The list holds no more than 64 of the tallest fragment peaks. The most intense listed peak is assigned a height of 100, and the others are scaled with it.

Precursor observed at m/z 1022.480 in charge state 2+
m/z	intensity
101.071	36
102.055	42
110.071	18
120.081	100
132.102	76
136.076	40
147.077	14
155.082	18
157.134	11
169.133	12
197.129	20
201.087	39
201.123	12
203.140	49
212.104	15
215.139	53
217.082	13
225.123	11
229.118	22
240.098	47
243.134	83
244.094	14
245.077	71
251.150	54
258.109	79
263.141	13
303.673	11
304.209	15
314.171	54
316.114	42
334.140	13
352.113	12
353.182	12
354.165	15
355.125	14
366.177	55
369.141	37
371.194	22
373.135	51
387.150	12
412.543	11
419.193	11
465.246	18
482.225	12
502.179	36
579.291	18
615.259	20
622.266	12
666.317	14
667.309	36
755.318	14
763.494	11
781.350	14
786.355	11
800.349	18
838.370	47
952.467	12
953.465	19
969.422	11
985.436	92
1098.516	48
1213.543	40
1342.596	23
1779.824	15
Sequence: LHDVNSDGFLDEQELEAL
P(correct): 99%
Molecular formula: C88H134N22O34
Calculated mass: 2042.9433 Da
Matched intensity: 53%
Backbone bonds with an ion: 14 of 17
Protein match: Nucleobindin-2 (NUCB2, P80303)
Measured neutral mass: 2042.945 Da
Marked peaks: 101.07: imm(Q), 102.06: imm(E), 110.07: imm(H), 120.08: imm(F), 132.10: y1, 203.14: y2, 251.15: b2, 314.17: y3-H2O, 353.18: int QEL-H2O, 355.13: int DEQ-H2O, 366.18: b3, 369.14: int EQE-H2O, 371.19: int QEL, 373.14: int DEQ, 387.15: int EQE, 465.25: b4, 502.18: int DEQE, 579.29: b5, 666.32: b6, 781.35: b7, 800.35: b14(2+), 838.37: b8, 985.44: b9, 1098.52: b10, 1213.54: b11, 1342.60: b12

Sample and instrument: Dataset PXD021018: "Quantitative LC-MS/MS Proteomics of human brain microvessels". The sample originates from Homo sapiens. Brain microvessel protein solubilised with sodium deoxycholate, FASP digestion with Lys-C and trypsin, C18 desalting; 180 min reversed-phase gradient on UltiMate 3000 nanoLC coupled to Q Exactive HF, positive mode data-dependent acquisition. Sample details: material: brain microvessels; extract: tryptic peptides (FASP). The proteins had been digested by trypsin. The measurements used Q Exactive HF as the mass spectrometer and HCD for fragmentation.